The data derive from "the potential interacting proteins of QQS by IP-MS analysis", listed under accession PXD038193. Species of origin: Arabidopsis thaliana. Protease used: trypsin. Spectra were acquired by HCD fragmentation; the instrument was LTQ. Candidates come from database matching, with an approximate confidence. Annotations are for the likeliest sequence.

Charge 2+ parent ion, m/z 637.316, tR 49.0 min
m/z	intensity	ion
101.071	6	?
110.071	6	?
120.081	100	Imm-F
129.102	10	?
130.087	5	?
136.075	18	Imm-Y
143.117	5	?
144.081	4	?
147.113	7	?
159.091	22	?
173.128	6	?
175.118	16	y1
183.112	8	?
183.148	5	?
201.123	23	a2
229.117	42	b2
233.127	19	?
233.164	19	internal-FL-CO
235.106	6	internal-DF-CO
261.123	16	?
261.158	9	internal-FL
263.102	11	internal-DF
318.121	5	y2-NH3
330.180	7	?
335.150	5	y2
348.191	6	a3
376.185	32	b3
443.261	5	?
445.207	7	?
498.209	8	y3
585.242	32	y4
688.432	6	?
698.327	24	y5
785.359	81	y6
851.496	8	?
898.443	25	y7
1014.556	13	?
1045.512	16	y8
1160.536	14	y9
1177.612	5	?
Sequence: IDFLSLSYC(cam)R, almost certain
PTMs: carbamidomethylation on C9
Molecular formula: C57H88N14O17S
Monoisotopic mass: 1272.6173 Da
Share of listed intensity explained: 74%
Bond coverage: 9 of 9
Precursor neutral mass: 1272.617 Da
Order not shown by the fragments: none